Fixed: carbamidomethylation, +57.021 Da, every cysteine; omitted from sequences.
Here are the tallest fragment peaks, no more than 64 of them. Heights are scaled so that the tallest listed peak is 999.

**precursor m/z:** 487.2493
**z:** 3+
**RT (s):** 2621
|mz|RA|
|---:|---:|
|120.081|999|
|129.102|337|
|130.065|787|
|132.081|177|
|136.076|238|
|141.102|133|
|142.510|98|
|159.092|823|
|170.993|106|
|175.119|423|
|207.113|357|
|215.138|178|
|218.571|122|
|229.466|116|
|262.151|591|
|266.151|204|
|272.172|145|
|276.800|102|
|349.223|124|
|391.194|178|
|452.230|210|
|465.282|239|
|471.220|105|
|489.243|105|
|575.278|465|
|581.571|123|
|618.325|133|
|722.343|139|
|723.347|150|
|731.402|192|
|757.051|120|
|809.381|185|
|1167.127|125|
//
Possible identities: {"KAPPAWSFSPQ(deam)SR": "99%"}
PTMs: deamidation on Q11; Molecular formula: C67H98N18O19; Monoisotopic mass: 1458.7256 Da; Mass error: +0.3 ppm; Share of listed intensity explained: 53%; Bonds covered: 7 of 12; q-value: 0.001; Protein match: Peptidase S53 domain-containing protein (PROFUN_15294, A0A2P6MMB1); Protein positions: 555-567
Fragment matches: [(120.081, "imm F"), (159.092, "imm W"), (262.151, "y2"), (575.278, "y5"), (175.119, "y1"), (465.282, "b5"), (452.230, "PPAW internal"), (266.151, "APP internal"), (809.381, "y7"), (391.194, "y3"), (722.343, "y6"), (471.220, "y4-17")]

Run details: Digestion enzyme: trypsin. The mass spectrometer was Q Exactive HF.